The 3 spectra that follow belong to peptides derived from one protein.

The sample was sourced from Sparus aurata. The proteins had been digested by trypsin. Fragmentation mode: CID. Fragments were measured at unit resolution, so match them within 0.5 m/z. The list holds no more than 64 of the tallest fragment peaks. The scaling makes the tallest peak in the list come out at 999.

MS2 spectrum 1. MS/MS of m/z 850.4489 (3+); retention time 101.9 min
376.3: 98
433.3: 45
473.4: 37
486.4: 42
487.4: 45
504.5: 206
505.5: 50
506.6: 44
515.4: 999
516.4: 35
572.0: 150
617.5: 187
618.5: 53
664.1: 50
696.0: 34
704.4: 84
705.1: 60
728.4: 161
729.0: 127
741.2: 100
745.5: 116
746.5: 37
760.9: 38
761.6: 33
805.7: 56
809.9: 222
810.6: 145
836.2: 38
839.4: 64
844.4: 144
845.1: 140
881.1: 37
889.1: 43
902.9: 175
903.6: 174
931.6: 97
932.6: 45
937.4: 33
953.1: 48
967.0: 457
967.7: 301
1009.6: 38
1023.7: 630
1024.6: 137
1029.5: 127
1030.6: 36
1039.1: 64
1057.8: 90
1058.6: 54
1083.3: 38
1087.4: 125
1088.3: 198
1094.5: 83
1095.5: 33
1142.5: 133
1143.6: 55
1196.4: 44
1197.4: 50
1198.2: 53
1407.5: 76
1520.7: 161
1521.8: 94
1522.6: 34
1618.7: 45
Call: (tmt)-RPESNTDLPSEYWQIQK(tmt) (very high, 99%)
Matched peaks: 376.3 is y(1) | 504.5 is y(2) | 617.5 is y(3) | 745.5 is y(4) | 931.6 is y(5) | 1094.5 is y(6) | 704.4 is y(9)++ | 1520.7 is y(10) | 760.9 is y(10)++ | 1029.5 is b(7) | 515.4 is b(7)++ | 1142.5 is b(8) | 572.0 is b(8)++ | 664.1 is b(10)++ | 728.4 is b(11)++ | 1618.7 is b(12) | 902.9 is b(13)++ | 967.0 is b(14)++ | 1023.7 is b(15)++ | 1087.4 is b(16)++ | 486.4 is y(2)-H2O | 487.4 is y(2)-NH3 | 844.4 is precursor-H2O+++ | 505.5 is y(2) 13C | 618.5 is y(3) 13C | 746.5 is y(4) 13C | 932.6 is y(5) 13C | 1030.6 is b(7) 13C | 1095.5 is y(6) 13C | 1143.6 is b(8) 13C | 1521.8 is y(10) 13C

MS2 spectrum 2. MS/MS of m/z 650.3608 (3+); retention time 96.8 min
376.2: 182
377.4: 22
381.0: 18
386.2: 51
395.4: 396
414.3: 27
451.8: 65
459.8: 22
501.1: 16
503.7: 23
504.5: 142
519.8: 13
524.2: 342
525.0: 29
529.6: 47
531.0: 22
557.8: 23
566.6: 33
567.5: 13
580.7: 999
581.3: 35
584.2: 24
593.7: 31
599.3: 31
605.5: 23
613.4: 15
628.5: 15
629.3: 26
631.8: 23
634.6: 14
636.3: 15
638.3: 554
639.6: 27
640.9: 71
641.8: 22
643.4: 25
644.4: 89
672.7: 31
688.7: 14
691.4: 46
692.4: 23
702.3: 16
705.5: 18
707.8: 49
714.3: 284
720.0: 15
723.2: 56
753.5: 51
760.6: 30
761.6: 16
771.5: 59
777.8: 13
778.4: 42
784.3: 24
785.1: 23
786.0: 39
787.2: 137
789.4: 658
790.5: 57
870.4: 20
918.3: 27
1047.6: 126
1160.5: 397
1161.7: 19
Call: (tmt)-QDFAVQELPSTQK(tmt) (very high, 99%)
Matched peaks: 376.2 is y(1) | 504.5 is y(2) | 605.5 is y(3) | 789.4 is y(5) | 395.4 is y(5)++ | 451.8 is y(6)++ | 580.7 is y(8)++ | 691.4 is b(4) | 459.8 is b(6)++ | 1047.6 is b(7) | 524.2 is b(7)++ | 1160.5 is b(8) | 771.5 is y(5)-H2O | 714.3 is b(11)-H2O++ | 787.2 is b(12)++ or y(12)-H2O++ | 644.4 is precursor-H2O+++ | 377.4 is y(1) 13C

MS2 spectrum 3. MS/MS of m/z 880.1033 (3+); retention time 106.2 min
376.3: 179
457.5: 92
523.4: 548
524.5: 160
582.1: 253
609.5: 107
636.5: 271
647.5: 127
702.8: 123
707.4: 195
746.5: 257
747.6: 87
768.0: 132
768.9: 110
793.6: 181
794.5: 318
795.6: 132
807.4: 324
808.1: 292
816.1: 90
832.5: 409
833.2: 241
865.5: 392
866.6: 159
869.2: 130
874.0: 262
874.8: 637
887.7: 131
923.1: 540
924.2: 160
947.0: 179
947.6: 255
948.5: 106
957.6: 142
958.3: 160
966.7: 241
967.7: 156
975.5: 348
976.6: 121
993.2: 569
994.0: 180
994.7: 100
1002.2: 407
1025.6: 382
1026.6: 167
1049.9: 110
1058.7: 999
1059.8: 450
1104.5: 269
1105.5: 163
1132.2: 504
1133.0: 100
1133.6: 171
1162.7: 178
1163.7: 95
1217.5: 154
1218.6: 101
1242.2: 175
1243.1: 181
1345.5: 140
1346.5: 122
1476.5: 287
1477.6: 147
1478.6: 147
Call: (tmt)-NLSSDNDELQMHC(cam)ASAIFK(tmt) (very high, 99%)
Matched peaks: 376.3 is y(1) | 523.4 is y(2) | 636.5 is y(3) | 707.4 is y(4) | 794.5 is y(5) | 865.5 is y(6) | 1025.6 is y(7) | 1162.7 is y(8) | 647.5 is y(9)++ | 768.0 is y(11)++ | 832.5 is y(12)++ | 947.0 is y(14)++ | 746.5 is b(5) | 975.5 is b(7) | 1104.5 is b(8) | 1217.5 is b(9) | 609.5 is b(9)++ | 1345.5 is b(10) | 1476.5 is b(11) | 807.4 is b(12)++ | 887.7 is b(13)++ | 923.1 is b(14)++ | 966.7 is b(15)++ | 1002.2 is b(16)++ | 1058.7 is b(17)++ | 1132.2 is b(18)++ | 993.2 is b(16)-H2O++ | 524.5 is y(2) 13C | 747.6 is b(5) 13C | 795.6 is y(5) 13C | 866.6 is y(6) 13C | 976.6 is b(7) 13C | 1026.6 is y(7) 13C | 1105.5 is b(8) 13C | 1163.7 is y(8) 13C | 1218.6 is b(9) 13C | 1346.5 is b(10) 13C | 1477.6 is b(11) 13C

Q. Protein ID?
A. Outer dynein arm docking complex subunit 2 (ODAD2, A0A671YSG6).

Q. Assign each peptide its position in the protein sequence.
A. QDFAVQELPSTQK (317-329), RPESNTDLPSEYWQIQK (467-483), NLSSDNDELQMHCASAIFK (705-723).

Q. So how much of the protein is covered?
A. 49 out of 1101 residues (4%).